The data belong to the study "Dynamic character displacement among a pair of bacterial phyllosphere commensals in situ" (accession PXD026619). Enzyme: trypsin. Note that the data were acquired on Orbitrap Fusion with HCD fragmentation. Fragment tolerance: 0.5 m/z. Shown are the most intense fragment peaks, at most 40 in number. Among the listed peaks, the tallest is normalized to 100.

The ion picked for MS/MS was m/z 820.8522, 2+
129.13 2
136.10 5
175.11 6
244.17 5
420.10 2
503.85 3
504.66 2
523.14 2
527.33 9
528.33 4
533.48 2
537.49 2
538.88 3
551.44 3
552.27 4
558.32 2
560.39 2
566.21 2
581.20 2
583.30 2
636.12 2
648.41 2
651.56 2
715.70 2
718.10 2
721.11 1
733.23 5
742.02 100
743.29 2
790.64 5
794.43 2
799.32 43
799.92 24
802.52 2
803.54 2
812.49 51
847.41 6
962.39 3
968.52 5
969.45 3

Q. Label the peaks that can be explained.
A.
136.10  imm Y
175.11  y1
583.30  y5
742.02  y13(2+)
794.43  b7
847.41  y7
962.39  y8

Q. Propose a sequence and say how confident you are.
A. (carb)-DYGSGRDYTYSSAR
Confidence in the match: 85%
Alternative assignments: other (15%)

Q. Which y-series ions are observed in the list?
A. y1, y5, y7, y8 and y13.

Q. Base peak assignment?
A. The ion at m/z 742.02 is y13(2+), corresponding to the last 13 residues (YGSGRDYTYSSAR), charge 2+.

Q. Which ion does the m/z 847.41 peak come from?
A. m/z 847.41, ion y7, the last 7 residues (YTYSSAR), charge 1+.

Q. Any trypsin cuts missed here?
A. Cleavage was missed after R6, for a total of 1.